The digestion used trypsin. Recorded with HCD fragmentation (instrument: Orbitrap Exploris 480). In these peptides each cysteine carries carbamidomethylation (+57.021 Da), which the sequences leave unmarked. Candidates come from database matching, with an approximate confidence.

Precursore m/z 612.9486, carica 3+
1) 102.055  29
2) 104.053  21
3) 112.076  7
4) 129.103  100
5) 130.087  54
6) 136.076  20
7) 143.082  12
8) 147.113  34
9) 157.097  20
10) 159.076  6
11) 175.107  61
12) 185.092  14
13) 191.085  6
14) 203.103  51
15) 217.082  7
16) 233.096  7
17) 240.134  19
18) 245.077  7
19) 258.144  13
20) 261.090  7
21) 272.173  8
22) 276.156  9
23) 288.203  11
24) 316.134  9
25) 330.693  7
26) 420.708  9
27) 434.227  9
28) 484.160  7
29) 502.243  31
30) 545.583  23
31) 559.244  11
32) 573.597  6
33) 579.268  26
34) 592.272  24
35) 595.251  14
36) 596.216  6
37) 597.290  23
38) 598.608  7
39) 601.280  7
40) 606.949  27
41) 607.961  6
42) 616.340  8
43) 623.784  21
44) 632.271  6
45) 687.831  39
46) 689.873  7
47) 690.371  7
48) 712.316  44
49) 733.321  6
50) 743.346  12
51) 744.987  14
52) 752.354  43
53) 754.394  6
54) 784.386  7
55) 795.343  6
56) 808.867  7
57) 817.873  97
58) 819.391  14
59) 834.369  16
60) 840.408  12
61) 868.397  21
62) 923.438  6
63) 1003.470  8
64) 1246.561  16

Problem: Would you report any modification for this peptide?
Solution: No modifications to list.

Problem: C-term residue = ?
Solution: That is lysine (K).

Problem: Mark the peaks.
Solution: 147.113 = y1 +K, 276.156 = y2 +E, 434.227 = y4 +SA, 597.290 = y5 +Y, 712.316 = y6 +D, 840.408 = y7 +K, 420.708 = y7(2+), 1003.470 = y8 +Y, 502.243 = y8(2+), 1246.561 = y11 +GGE, 623.784 = y11(2+), 687.831 = y12(2+) +K, 752.354 = y13(2+) +E, 817.873 = y14(2+) +M, 545.583 = y14(3+), 868.397 = y15(2+) +T, 579.268 = y15(3+), 203.103 = b2 +TT, 834.369 = b8, 129.103 = y1-H2O, 130.087 = y1-NH3, 258.144 = y2-H2O, 743.346 = y13-H2O(2+), 808.867 = y14-H2O(2+), 185.092 = b2-H2O, 316.134 = b3-H2O, 175.107 = a2, 606.949 = prec-H2O(3+), 159.076 = internal SA, 233.096 = internal TM, 261.090 = internal ME, 102.055 = imm E, 104.053 = imm M, 136.076 = imm Y

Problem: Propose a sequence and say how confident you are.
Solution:
#1 TTMEKGGEYKDYSAEK: confident